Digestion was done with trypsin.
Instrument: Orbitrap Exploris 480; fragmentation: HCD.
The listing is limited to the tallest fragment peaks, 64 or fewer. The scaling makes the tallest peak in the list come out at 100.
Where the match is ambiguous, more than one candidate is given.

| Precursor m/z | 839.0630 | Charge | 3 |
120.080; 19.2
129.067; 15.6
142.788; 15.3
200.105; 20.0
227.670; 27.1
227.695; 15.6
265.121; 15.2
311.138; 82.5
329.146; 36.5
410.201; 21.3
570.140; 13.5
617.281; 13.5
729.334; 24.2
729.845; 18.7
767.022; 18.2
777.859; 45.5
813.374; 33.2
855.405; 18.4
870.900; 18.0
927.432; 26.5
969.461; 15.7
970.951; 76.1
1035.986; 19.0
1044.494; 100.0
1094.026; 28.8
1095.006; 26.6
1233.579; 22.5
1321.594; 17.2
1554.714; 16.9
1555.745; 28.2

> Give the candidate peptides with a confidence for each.
EAQVFSLDAPHSTYNLYC[Carbamidomethyl]PFR
Assignment confidence: confident, 99%

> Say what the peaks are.
y17++ = 1044.494 | b3-H2O = 311.138 | y16++ = 970.951 | y12++ = 777.859 | b3 = 329.146 | y13++ = 813.374 | y18++ = 1094.026 | y15++ = 927.432 | y11++ = 729.334 | y9 = 1233.579 | b4-H2O = 410.201 | int. AQ = 200.105 | imm(F) = 120.080 | y17-NH3++ = 1035.986 | y6 = 855.405 | y14++ = 870.900 | y12 = 1554.714 | y7 = 969.461 | y9++ = 617.281